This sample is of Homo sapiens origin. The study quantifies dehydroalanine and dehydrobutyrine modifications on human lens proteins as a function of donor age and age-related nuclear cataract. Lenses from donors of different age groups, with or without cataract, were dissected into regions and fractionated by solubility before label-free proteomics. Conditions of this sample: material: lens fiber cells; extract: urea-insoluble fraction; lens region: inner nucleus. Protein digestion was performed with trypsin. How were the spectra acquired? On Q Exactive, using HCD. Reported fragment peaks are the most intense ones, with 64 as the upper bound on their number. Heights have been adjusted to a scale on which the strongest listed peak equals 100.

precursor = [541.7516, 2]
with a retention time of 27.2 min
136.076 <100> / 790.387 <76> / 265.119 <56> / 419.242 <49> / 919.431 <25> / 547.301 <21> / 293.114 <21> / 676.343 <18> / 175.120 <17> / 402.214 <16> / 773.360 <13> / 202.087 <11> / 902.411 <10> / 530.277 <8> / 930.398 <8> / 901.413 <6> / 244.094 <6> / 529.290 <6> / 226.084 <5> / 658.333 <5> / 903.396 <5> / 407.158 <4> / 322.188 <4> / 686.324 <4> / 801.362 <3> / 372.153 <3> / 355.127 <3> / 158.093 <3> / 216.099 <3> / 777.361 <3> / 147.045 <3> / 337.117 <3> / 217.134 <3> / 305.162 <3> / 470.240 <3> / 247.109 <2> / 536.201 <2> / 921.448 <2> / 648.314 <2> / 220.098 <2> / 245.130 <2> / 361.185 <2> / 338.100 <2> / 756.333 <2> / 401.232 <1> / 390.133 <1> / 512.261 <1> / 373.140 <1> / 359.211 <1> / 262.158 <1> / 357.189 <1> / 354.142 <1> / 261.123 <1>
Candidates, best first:
  YENEQPFR (prob. 0.99)
Molecular formula: C48H67N13O16
Calculated monoisotopic mass: 1081.4829 Da
Precursor error: +5.3 ppm
Bonds covered: 7 of 7
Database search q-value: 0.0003
Organism: Homo sapiens
Measured neutral mass: 1081.489 Da
Order not fixed by the main ion series: none
Peak annotations:
136.08,immonium Y
158.09,y1-NH3+
175.12,y1+
216.10,int EN-CO
217.13,int PF-CO
226.08,int EN-H2O
244.09,int EN
245.13,int PF
265.12,a2+
293.11,b2+
305.16,y2-NH3+
322.19,y2+
354.14,int NEQ-H2O
355.13,int ENE-H2O
372.15,int NEQ
373.14,int ENE
390.13,b3-NH3+
401.23,y3-H2O+
402.21,y3-NH3+
407.16,b3+
419.24,y3+
529.29,y4-H2O+
530.28,y4-NH3+
536.20,b4+
547.30,y4+
658.33,y5-H2O+
676.34,y5+
773.36,y6-NH3+
790.39,y6+
901.41,y7-H2O+
902.41,y7-NH3+
919.43,y7+